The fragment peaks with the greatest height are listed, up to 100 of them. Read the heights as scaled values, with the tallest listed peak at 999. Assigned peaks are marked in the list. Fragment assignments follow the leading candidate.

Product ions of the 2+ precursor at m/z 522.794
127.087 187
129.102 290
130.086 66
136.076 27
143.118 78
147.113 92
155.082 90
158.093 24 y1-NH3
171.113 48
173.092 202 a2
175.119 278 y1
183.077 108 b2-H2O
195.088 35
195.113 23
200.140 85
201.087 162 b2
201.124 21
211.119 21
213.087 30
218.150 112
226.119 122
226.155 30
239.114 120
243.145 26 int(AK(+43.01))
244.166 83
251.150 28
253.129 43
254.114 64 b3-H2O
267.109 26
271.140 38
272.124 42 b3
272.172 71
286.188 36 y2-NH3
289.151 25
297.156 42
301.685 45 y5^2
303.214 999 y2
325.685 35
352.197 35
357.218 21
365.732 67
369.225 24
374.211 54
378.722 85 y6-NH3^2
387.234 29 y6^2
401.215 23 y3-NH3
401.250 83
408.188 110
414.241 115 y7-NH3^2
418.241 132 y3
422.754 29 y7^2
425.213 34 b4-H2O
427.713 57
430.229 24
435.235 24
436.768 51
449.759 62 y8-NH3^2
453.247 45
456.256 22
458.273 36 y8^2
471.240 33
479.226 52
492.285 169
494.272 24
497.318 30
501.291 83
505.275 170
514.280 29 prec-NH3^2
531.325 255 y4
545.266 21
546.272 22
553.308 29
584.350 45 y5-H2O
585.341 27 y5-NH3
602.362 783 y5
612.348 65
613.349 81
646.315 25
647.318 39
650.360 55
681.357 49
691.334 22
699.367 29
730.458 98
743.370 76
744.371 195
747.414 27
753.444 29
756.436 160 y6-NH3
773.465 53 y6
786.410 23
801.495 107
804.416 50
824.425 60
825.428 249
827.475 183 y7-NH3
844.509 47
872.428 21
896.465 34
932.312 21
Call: EAAK(+43.01)ALDKR, probability 90%; or (+43.01)-EAAKALDKR, probability 5%
The fragments leave the site open.
PTMs: carbamylation on K4 | Molecular formula: C43H77N15O15 | Theoretical neutral mass: 1043.5724 Da | Source protein: Small ribosomal subunit protein eS12 (RPS12, P25398) | Residues: 37-45 | Protein's organism: Homo sapiens

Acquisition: Species of origin: Homo sapiens. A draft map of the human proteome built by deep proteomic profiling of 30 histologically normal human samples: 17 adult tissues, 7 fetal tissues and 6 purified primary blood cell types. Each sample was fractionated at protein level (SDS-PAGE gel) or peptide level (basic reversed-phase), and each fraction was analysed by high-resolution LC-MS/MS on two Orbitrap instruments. Sample details: clinical group: histologically normal; time: fetal; material: ovary; extract: basic reversed-phase peptide fractionation; method: basic reversed-phase fractionation, LTQ Orbitrap Elite; fraction: 07. Proteolytic enzyme: trypsin. Fragmentation used: HCD.